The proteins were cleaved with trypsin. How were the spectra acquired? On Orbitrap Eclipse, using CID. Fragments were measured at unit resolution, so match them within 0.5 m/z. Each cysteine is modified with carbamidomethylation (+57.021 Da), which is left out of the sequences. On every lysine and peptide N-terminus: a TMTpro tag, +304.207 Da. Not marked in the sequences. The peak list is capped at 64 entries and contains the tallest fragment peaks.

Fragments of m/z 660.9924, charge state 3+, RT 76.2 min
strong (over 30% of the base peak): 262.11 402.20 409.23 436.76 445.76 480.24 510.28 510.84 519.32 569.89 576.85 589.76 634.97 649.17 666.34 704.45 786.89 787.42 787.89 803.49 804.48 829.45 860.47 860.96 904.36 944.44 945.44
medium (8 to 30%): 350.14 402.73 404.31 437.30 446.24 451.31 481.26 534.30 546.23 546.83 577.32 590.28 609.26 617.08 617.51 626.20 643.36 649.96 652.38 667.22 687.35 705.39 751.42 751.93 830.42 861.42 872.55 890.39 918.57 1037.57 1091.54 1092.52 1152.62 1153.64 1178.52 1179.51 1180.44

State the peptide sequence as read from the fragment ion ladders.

A neutral mass of 1979.955 Da follows from the precursor at m/z 660.9924 with charge 3+.

From a start of water plus a proton (19.018), the y ions read from the C-terminal end:
y2 262.11: +243.09 = a gap that may be D + Q, or E + N, or G + W, or R + S (this step gives no order)
y3 409.23: +147.12 = F
y4 480.24: +71.01 = A
y5 609.26: +129.02 = E
y6 666.34: +57.08 = G
y7 829.45: +163.11 = Y
y8 944.44: +114.99 = D
y9 1091.54: +147.10 = F
y10 1178.52: +86.98 = S
Final y -> MH+: 802.44 = residues not identified by this step

Starting from a proton (1.007), the b series reads from the N-terminus:
b1 404.31: +403.30 = V with the terminal +304.21
b? 704.45: +300.14 = a gap that may be H + Y, or N + W (this step gives no order)
b? 803.49: +99.04 = V
b? 890.39: +86.90 = S
b? 1037.57: +147.18 = F
b? 1152.62: +115.05 = D

Combined: V{300.14}VSFDYGEAF{243.09}. These steps give only the mass of each gap.

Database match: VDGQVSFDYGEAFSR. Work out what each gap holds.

300.14 = DGQ (calculated 300.107)
243.09 = SR (calculated 243.133)
Total: 1979.955 Da calculated, 1979.955 Da from the precursor.

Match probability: 99%
Assignments: 262.11 -> y2, 404.31 -> b1, 409.23 -> y3, 480.24 -> y4, 481.26 -> y4+i, 510.28 -> b7-H2O(2+), 519.32 -> b2 or b7(2+), 546.23 -> y9(2+), 576.85 -> b8(2+), 589.76 -> y10(2+), 609.26 -> y5, 666.34 -> y6, 667.22 -> y6+i, 704.45 -> b4, 705.39 -> b4+i, 751.42 -> b11(2+), 786.89 -> b12(2+), 803.49 -> b5, 804.48 -> b5+i, 829.45 -> y7, 860.47 -> b13(2+), 872.55 -> b6-H2O, 890.39 -> b6, 904.36 -> b14(2+), 944.44 -> y8, 1037.57 -> b7, 1091.54 -> y9, 1152.62 -> b8, 1153.64 -> b8+i, 1178.52 -> y10